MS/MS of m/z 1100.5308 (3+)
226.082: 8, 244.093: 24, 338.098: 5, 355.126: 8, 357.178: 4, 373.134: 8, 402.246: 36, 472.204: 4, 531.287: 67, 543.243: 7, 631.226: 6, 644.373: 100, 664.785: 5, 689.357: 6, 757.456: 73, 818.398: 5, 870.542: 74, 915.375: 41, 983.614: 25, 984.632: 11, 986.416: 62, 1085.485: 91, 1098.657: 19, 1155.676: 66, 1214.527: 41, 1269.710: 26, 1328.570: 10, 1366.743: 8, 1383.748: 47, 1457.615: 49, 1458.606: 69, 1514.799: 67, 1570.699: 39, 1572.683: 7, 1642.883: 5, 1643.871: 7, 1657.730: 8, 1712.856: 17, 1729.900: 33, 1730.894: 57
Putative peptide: FAHDC(cam)VGQAVENEISQMNNGDILLLENLR
Estimated confidence: firm
Close rivals: nothing close
Modified residues: carbamidomethylation on C5 | Cleavages seen: 20 of 28 | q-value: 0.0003 | From protein: Phosphoglycerate kinase (pgk, A0A060HG26) | Position in protein: 96-124 | Protein's organism: Nitrososphaera viennensis | Residues whose order the peaks leave open: F1-C5, V6-Q8, N27-R29
Ions assigned: 402.246: y3, 531.287: y4, 644.373: y5, 757.456: y6, 870.542: y7, 983.614: y8, 1098.657: y9, 1155.676: y10, 1269.710: y11, 1383.748: y12, 1514.799: y13, 1729.900: y15, 631.226: b5, 915.375: b8, 986.416: b9, 1085.485: b10, 543.243: b10++, 1214.527: b11, 1328.570: b12, 664.785: b12++, 1457.615: b13, 1570.699: b14, 1657.730: b15, 1366.743: y12-NH3, 1712.856: y15-NH3, 226.082: internal EN-H2O, 244.093: internal EN, 355.126: internal ENE-H2O, 357.178: internal NEI, 373.134: internal ENE, 472.204: internal VENE, 1458.606: b13 iso1, 1730.894: y15 iso1

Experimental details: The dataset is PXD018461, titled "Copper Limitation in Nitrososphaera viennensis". The biological source of the sample is Nitrososphaera viennensis EN76. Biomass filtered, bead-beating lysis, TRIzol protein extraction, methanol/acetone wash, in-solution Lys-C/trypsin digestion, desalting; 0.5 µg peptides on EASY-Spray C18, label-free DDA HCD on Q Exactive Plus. Sample conditions: strain: EN76; material: cells; treatment: copper limitation (TETA chelator); time: 13 days; extract: TRIzol protein extract. The digesting enzyme was trypsin. Recorded on Q Exactive Plus. The software merged each recognised isotope cluster into one peak at charge 1.